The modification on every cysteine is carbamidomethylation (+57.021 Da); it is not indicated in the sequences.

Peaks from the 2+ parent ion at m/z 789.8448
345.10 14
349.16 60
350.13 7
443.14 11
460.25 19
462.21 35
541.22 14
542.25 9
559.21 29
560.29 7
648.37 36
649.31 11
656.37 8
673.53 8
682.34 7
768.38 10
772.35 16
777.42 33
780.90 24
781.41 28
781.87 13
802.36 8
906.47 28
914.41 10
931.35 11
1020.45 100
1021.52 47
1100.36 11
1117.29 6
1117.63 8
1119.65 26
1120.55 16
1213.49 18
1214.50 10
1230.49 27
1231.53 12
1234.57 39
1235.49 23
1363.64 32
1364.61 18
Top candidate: TNEDVNEEWISDK
Estimated probability: 99%
Mass error: -6.0 ppm
Bonds covered: 9 of 12
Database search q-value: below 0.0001
Species: Prymnesium parvum
Measured neutral mass: 1577.675 Da
Order not fixed by the main ion series: T1-N2, S11-K13
Assigned peaks: 345.10 is b3; 349.16 is y3; 350.13 is y3 M+1; 443.14 is b4-NH3; 460.25 is b4; 462.21 is y4; 541.22 is b5-H2O; 559.21 is b5; 648.37 is y5; 649.31 is y5 M+1; 682.34 is y11++; 777.42 is y6; 780.90 is p-H2O++; 802.36 is b7; 906.47 is y7; 914.41 is b8-NH3; 931.35 is b8; 1020.45 is y8; 1021.52 is y8 M+1; 1100.36 is b9-NH3; 1117.29 is b9; 1119.65 is y9; 1120.55 is y9 M+1; 1213.49 is b10-NH3; 1214.50 is b10-NH3 M+1; 1230.49 is b10; 1231.53 is b10 M+1; 1234.57 is y10; 1235.49 is y10 M+1; 1363.64 is y11; 1364.61 is y11 M+1

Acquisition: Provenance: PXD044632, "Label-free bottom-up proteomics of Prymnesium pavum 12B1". Origin (species): Prymnesium parvum. Conditions of this sample: strain: 12B1; material: lyophilized cell pellet; extract: tryptic peptides (urea/SDS lysate). Proteolytic enzyme: trypsin. Spectra from Orbitrap Fusion, fragmentation method CID. Fragments were measured at unit resolution, so match them within 0.5 m/z.